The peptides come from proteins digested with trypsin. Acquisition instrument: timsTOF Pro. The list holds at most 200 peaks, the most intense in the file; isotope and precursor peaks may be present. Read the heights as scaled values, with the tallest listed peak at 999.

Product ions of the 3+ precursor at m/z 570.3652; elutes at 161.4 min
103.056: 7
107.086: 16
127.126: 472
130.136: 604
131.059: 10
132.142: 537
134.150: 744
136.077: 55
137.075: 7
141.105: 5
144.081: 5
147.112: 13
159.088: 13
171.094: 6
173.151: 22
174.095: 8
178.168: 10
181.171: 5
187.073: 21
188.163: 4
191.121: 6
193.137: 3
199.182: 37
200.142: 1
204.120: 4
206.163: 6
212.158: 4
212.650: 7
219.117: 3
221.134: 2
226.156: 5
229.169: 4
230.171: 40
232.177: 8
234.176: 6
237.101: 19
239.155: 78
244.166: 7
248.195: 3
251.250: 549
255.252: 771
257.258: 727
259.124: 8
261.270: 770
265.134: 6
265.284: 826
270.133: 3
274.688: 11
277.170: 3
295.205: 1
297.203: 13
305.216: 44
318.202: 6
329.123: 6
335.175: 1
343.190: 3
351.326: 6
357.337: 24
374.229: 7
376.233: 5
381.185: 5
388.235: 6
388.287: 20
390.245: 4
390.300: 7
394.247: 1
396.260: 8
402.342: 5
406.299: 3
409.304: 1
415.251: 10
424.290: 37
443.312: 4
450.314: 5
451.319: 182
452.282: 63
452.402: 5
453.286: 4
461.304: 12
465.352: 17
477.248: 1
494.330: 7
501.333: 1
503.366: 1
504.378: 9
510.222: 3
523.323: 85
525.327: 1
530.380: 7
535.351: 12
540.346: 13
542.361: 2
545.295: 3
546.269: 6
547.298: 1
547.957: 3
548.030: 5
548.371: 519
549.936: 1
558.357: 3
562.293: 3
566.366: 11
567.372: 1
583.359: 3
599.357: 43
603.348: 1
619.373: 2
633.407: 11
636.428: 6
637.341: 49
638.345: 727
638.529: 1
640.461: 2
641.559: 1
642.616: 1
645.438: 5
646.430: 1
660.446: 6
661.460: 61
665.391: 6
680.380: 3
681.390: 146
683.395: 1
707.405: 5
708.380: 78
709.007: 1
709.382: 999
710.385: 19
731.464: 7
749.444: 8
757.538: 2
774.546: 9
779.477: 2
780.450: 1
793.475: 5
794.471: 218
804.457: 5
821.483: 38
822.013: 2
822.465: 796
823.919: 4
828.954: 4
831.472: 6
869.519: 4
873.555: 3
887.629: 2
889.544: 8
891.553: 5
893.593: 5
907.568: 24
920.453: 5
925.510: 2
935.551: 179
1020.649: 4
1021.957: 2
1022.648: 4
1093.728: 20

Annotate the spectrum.
* 451.319 = y1
* 548.371 = y2
* 274.688 = y2(2+)
* 661.460 = y3
* 774.546 = y4
* 887.629 = y5
* 396.260 = y8(3+)
* 452.282 = b1
* 523.323 = b2
* 638.345 = b3
* 709.382 = b4
* 822.465 = b5
* 935.551 = b6
* 804.457 = b5-H2O
* 424.290 = a1
* 681.390 = a4
* 794.471 = a5
* 305.216 = intact tag
* 127.126 = tag reporter
* 130.136 = tag reporter
* 132.142 = tag reporter
* 134.150 = tag reporter
* 453.286 = b1+i
* 710.385 = b4+i

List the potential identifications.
{"[TMTpro]-FADALLIIPK[TMTpro]": 0.99}